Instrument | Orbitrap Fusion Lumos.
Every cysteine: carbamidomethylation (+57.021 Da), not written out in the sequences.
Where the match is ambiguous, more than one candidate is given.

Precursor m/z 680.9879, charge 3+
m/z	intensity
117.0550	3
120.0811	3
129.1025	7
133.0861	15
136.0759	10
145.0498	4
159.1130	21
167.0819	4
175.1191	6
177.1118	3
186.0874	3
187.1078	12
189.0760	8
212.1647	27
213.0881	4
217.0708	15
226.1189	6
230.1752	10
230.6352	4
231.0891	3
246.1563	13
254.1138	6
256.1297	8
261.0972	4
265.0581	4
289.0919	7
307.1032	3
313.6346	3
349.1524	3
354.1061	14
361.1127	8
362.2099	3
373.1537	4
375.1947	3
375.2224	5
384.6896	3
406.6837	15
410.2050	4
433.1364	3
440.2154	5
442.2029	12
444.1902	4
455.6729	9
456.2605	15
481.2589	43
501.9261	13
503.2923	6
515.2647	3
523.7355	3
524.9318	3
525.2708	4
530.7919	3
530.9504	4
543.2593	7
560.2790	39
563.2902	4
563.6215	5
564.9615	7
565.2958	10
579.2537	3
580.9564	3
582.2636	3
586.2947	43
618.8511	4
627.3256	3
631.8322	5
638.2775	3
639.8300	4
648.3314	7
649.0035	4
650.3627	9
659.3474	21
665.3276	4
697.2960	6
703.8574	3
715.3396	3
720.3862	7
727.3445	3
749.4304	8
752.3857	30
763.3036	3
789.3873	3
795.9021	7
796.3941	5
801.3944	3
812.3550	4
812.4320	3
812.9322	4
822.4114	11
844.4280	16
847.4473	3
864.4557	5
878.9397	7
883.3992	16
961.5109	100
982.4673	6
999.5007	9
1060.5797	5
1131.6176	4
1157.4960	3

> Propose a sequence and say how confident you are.
SVS[+79.9663]PSPQM[+15.9949]AVPDVFKEAR
Probability: 95%

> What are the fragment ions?
120.0811,imm F
159.1130,a2
175.1191,y1
187.1078,b2
213.0881,int(PD)
226.1189,int(PQ)
246.1563,y2
256.1297,b3-H3PO4
265.0581,int(S[+79.9663]P)
354.1061,b3
373.1537,int(PQM[+15.9949])
375.1947,y3
375.2224,y6 2+
410.2050,int(PSPQ)
440.2154,b5-H3PO4
444.1902,int(PQM[+15.9949]A)
481.2589,y8 2+
503.2923,y4
530.7919,y9 2+
543.2593,int(PQM[+15.9949]AV)
563.2902,y15 3+
563.6215,y15 3+ isotope
639.8300,y11 2+
648.3314,parent-H3PO4 3+
650.3627,y5
665.3276,b7-H3PO4
703.8574,y12 2+
720.3862,y13-CH4SO 2+
749.4304,y6
752.3857,y13 2+
763.3036,b7
795.9021,y14 2+
796.3941,y14 2+ isotope
812.3550,b8-H3PO4
812.4320,y15-CH4SO 2+
812.9322,y15-CH4SO 2+ isotope
844.4280,y15 2+
864.4557,y7
878.9397,y16-H3PO4 2+
883.3992,b9-H3PO4
961.5109,y8
982.4673,b10-H3PO4
1060.5797,y9
1131.6176,y10